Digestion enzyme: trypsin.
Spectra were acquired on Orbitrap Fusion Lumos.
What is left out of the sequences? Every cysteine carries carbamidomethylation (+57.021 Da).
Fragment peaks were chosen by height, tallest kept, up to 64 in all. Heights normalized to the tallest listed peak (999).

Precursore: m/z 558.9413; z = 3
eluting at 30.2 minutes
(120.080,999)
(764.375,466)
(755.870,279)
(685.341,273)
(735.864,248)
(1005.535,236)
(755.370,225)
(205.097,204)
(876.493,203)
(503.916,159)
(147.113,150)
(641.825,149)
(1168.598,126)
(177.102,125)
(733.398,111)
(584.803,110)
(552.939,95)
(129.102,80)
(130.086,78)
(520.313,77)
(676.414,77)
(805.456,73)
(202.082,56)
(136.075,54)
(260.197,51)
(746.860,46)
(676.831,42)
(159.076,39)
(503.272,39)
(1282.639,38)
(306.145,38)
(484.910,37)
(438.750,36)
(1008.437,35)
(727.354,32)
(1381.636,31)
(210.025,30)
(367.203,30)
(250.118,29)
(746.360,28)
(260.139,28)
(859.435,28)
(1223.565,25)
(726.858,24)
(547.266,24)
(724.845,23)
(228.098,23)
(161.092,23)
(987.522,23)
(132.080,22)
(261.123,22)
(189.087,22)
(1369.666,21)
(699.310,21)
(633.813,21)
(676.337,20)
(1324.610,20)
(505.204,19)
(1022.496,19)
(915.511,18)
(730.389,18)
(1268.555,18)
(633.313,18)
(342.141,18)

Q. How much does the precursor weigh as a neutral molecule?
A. 1673.802 Da; that is (m/z − 1.00728) times 3.

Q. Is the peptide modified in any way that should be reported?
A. Nope.

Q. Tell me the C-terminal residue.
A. Lysine [K].

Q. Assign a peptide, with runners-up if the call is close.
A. FGTSNYEAERPYLK
Probability: 99%
Other candidates: none found

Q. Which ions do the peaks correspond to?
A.
* 120.080 = immonium F
* 129.102 = y1-H2O
* 130.086 = y1-NH3
* 136.075 = immonium Y
* 147.113 = y1
* 159.076 = internal GT
* 161.092 = internal TS-CO
* 177.102 = a2
* 189.087 = internal TS
* 202.082 = internal SN
* 205.097 = b2
* 260.197 = y2
* 261.123 = internal PY
* 306.145 = b3
* 438.750 = y7^2
* 503.272 = y8^2
* 520.313 = y4
* 552.939 = prec-H2O^3
* 584.803 = y9^2
* 633.313 = y10-NH3^2
* 633.813 = y10-NH3^2+i
* 641.825 = y10^2
* 676.337 = y11-H2O^2
* 676.414 = y5
* 676.831 = y11-NH3^2
* 685.341 = y11^2
* 699.310 = b12-H2O^2
* 726.858 = y12-H2O^2
* 727.354 = y12-NH3^2
* 735.864 = y12^2
* 755.370 = y13-H2O^2
* 755.870 = y13-H2O^2+i
* 764.375 = y13^2
* 805.456 = y6
* 876.493 = y7
* 987.522 = y8-H2O
* 1005.535 = y8
* 1168.598 = y9
* 1282.639 = y10
* 1369.666 = y11